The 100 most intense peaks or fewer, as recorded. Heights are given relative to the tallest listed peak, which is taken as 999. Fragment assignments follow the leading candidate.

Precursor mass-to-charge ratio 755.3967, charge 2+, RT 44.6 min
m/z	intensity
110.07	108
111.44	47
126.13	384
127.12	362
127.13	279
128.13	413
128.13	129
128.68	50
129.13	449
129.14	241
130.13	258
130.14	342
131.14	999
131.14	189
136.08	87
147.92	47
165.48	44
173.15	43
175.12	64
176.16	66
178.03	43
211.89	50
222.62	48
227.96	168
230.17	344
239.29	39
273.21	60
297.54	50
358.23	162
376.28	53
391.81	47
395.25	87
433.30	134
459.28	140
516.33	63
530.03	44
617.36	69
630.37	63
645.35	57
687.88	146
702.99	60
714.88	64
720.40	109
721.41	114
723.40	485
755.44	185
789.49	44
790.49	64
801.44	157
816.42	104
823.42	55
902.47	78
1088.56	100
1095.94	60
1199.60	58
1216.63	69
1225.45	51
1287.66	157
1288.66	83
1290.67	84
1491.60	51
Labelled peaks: 126.13 -> reporter ion, 127.12 -> reporter ion, 127.13 -> reporter ion, 128.13 -> reporter ion, 128.13 -> reporter ion, 129.13 -> reporter ion, 129.14 -> reporter ion, 130.13 -> reporter ion, 130.14 -> reporter ion, 131.14 -> reporter ion, 131.14 -> reporter ion, 230.17 -> intact tag, 358.23 -> b1+, 376.28 -> y1+, 433.30 -> y2+, 459.28 -> b2+, 516.33 -> y3-CH4SO+, 617.36 -> a3+, 630.37 -> y4-CH4SO+, 645.35 -> b3+, 723.40 -> precursor-CH4SO++, 801.44 -> y6-CH4SO+, 816.42 -> b5+, 1088.56 -> y8-CH4SO+
Proposed peptides:
* [TMT6plex]-QTWGNNM[Oxidation]GK[TMT6plex] (prob. 0.99)
Modified residues: a TMT 6/10/11-plex tag on the N-terminus, oxidation on M7 and a TMT 6/10/11-plex tag on K9; Chemical formula: C59[13C]8H106N16[15N]2O19S; Calculated mass: 1508.7811 Da; Share of listed intensity explained: 69%; Cleavages seen: 6 of 8; From protein: DNA topoisomerase 2 (Top2, P15348); Taxon: Drosophila melanogaster; Neutral mass: 1508.779 Da; Order not shown by the fragments: G4-N5, N6-M7

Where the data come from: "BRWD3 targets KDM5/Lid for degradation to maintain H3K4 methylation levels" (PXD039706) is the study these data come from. The material is from Drosophila melanogaster. Sample details: material: embryos; time: 18-24 h after egg laying; extract: anti-HA immunoprecipitation; mixed conditions: BRWD3-HA IP and Oregon-R control IP, 3 replicates each. The peptides come from proteins digested with trypsin. These are HCD spectra acquired on Orbitrap Fusion.